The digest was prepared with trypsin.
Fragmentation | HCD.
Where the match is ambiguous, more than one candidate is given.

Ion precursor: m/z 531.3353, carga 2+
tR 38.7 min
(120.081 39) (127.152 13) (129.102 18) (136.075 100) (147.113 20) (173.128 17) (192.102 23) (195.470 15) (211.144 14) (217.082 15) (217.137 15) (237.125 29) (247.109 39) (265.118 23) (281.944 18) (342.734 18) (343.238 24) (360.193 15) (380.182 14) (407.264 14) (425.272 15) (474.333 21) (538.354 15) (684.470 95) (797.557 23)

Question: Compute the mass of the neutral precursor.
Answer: 1060.656 Da, where the mass equals 2 times (m/z − 1.00728).

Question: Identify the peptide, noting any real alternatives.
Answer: YTLPILTLK
Posterior probability: 98%

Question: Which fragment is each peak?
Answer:
147.113 y1
474.333 y4
684.470 y6
342.734 y6++
797.557 y7
265.118 b2
129.102 y1-H2O
343.238 y3-H2O
247.109 b2-H2O
360.193 b3-H2O
237.125 a2
211.144 int(LP)
136.075 immonium Y

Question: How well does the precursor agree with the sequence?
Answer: Calculated m/z 531.3339 implies an error of +2.6 ppm.

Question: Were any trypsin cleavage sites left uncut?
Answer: No missed sites.